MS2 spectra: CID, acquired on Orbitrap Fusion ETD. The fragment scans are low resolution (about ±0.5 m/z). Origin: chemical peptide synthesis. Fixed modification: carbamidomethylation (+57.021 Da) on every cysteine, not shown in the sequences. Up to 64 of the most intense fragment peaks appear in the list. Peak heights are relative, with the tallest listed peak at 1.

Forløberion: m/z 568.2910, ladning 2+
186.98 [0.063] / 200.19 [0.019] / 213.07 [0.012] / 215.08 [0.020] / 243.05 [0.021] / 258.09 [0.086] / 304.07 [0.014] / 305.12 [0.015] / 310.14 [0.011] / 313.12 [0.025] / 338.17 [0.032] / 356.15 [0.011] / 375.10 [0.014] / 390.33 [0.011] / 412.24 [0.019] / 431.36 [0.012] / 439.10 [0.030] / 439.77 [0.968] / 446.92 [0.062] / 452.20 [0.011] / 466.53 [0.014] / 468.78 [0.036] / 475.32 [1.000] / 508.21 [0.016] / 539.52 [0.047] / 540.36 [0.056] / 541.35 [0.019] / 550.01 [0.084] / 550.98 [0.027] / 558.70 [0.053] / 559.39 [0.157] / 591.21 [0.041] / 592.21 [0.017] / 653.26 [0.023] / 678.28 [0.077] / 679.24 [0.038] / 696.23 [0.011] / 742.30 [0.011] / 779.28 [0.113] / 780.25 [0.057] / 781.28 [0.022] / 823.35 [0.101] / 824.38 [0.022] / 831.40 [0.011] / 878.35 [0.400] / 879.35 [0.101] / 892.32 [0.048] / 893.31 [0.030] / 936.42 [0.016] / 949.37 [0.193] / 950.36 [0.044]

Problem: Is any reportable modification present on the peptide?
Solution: No, nothing to report.

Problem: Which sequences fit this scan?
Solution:
#1 SVAPQNSFSAK [99%]

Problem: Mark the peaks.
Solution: 305.12 y3, 452.20 y4, 653.26 y6, 878.35 y8, 439.77 y8(2+), 949.37 y9, 475.32 y9(2+), 186.98 b2, 258.09 b3, 559.39 precursor-H2O(2+), 879.35 y8 iso1, 950.36 y9 iso1

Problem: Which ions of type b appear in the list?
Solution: b2 and b3.

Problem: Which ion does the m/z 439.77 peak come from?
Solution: m/z 439.77 is y8(2+): the last 8 residues (PQNSFSAK), charge 2+.

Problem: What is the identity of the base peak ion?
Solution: m/z: 475.32 | Ion: y9(2+) | Description: the last 9 residues (APQNSFSAK), charge 2+